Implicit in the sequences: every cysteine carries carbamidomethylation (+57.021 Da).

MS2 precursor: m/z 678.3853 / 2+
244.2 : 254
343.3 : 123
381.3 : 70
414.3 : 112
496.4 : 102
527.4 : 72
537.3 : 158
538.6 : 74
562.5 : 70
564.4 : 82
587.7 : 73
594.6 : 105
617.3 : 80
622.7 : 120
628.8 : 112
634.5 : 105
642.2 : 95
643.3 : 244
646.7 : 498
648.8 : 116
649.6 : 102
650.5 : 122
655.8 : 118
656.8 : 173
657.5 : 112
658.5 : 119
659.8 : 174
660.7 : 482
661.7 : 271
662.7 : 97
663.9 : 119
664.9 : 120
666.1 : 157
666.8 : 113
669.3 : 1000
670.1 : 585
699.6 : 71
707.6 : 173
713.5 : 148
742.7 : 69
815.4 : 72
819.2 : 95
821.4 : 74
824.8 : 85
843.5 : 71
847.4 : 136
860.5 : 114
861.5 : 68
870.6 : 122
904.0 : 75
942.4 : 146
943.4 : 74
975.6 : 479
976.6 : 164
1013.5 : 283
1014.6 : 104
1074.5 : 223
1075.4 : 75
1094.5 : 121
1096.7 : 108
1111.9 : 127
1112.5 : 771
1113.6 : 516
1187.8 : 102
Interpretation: APLVDM[Oxidation]SLVAVPK
Match confidence: 99%
Alternative assignments: none found
Precursor mass error: +2.2 ppm; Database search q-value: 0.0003; Protein: Cytoplasmic dynein 2 heavy chain 1 (Tb11.02.0030, Q386R7); Organism: Trypanosoma brucei; Order not shown by the fragments: A1-P2, S7-V9, P12-K13
Assignments:
mz,ion
244.2,y2
343.3,y3
381.3,b4
414.3,y4
496.4,b5
594.6,y11++
643.3,b6
669.3,p-H2O++
713.5,y7
815.4,a8
860.5,y8
861.5,y8 isotope
942.4,b9
943.4,b9 isotope
975.6,y9
976.6,y9 isotope
1013.5,b10
1014.6,b10 isotope
1074.5,y10
1075.4,y10 isotope
1094.5,b11-H2O
1112.5,b11
1113.6,b11 isotope
1187.8,y11

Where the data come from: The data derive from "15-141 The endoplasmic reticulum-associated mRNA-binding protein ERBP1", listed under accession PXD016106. Sampled organism(s): Trypanosoma brucei. Sample conditions: material: bloodstream-form cells, affinity-purified protein complexes; extract: tandem affinity purification eluate. The enzyme used for digestion was trypsin. Spectra were acquired by CID fragmentation; the instrument was LTQ Orbitrap. The fragment scans are low resolution (about ±0.5 m/z).